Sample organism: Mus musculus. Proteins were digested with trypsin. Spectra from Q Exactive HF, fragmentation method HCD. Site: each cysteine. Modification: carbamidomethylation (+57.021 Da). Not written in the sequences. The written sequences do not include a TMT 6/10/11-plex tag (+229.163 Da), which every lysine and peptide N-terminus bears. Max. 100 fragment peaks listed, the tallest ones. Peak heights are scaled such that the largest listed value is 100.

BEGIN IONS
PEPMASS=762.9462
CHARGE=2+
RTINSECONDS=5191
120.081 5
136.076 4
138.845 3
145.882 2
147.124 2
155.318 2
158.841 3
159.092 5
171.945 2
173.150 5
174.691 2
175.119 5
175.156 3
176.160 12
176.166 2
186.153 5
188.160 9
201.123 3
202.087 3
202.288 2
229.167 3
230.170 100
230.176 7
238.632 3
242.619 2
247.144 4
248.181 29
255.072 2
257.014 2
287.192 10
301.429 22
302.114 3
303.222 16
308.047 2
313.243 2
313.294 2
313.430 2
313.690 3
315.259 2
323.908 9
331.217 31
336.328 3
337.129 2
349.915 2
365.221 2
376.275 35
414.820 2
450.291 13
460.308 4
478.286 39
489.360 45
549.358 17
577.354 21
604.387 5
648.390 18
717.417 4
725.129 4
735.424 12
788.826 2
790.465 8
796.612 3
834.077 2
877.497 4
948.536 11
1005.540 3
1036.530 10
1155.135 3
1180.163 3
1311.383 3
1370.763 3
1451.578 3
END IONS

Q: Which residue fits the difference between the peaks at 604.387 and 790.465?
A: The gap is 186.078, which matches tryptophan (W), residue mass 186.079.

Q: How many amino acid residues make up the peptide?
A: Length: 9 residues.

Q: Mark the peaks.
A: 120.081 = imm F | 159.092 = imm W | 230.170 = whole tag | 247.144 = int(FV) | 302.114 = int(WD) | 303.222 = a1 | 331.217 = b1 | 376.275 = y1 | 450.291 = a2 | 478.286 = b2 | 489.360 = y2 | 549.358 = a3 | 577.354 = b3 | 604.387 = y3 | 648.390 = b4 | 717.417 = b5-H2O | 735.424 = b5 | 790.465 = y4 | 877.497 = y5 | 948.536 = y6 | 1036.530 = b7

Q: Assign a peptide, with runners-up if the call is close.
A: TFVASWDLK
Estimated confidence: 99%
Also possible: -